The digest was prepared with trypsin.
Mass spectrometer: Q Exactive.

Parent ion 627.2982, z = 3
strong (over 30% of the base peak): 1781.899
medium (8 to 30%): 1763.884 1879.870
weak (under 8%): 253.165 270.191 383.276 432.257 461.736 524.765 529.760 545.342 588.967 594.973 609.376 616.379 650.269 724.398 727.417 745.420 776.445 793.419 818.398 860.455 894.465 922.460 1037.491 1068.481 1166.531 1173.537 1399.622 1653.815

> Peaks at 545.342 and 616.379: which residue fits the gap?
The step is 71.037; alanine (A) has residue mass 71.037 and matches it.

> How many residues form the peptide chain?
15 residues.

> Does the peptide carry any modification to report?
Yes, the peptide bears phosphorylation on S7.

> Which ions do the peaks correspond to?
432.257 [y3+], 545.342 [y4+], 616.379 [y5+], 745.420 [y6+], 860.455 [y7+], 270.191 [b2+], 383.276 [b3+], 609.376 [b5+], 724.398 [b6+], 727.417 [y6-H2O+], 529.760 [y9-H3PO4++], 1173.537 [y10-H3PO4+], 1399.622 [y12-H3PO4+], 253.165 [b2-NH3+], 793.419 [b7-H3PO4+], 922.460 [b8-H3PO4+], 461.736 [b8-H3PO4++], 1037.491 [b9-H3PO4+], 1166.531 [b10-H3PO4+], 818.398 [b14-H3PO4++], 1879.870 [precursor+]

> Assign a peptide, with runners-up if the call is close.
#1 LRLPEDS[Phospho]EDEALREK: 99%

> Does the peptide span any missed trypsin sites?
2: after R2 and R13.

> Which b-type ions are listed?
b2, b3, b5 and b6.